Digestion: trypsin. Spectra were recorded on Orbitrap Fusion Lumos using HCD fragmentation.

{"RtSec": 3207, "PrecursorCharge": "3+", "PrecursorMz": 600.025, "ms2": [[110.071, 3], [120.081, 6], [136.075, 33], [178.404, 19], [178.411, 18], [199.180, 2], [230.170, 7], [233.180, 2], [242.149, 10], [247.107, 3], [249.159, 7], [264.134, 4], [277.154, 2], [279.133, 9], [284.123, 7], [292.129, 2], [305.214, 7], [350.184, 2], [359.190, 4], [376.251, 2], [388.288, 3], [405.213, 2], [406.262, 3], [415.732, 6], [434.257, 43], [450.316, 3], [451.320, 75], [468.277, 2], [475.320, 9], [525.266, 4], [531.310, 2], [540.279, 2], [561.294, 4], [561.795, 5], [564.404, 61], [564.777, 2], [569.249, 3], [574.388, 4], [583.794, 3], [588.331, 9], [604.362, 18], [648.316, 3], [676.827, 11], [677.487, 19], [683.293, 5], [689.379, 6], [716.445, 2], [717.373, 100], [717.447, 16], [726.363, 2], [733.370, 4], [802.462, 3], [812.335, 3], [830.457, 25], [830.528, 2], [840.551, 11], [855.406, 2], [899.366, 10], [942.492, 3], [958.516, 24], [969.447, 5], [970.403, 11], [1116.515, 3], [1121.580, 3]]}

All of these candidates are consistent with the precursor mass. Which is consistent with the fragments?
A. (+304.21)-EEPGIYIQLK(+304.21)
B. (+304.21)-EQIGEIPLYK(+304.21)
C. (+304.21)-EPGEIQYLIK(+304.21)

Choice C ((+304.21)-EPGEIQYLIK(+304.21)). Matching the b and y ions to the spectrum gives 5 for A, 2 for B and 11 for C.

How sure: very high, 99%
Interpreted peaks: immonium Y (136.075), int IQ (242.149), int YL-CO (249.159), int QY-CO (264.134), int YL (277.154), int PGE (284.123), int QY (292.129), tag ion (305.214), int IQY (405.213), a1 (406.262), b1 (434.257), y1 (451.320), int PGEIQ (525.266), b2 (531.310), y2 (564.404), b3 (588.331), y3 (677.487), a4 (689.379), b4 (717.373), a5 (802.462), b5 (830.457), y4 (840.551), b6 (958.516), b7 (1121.580)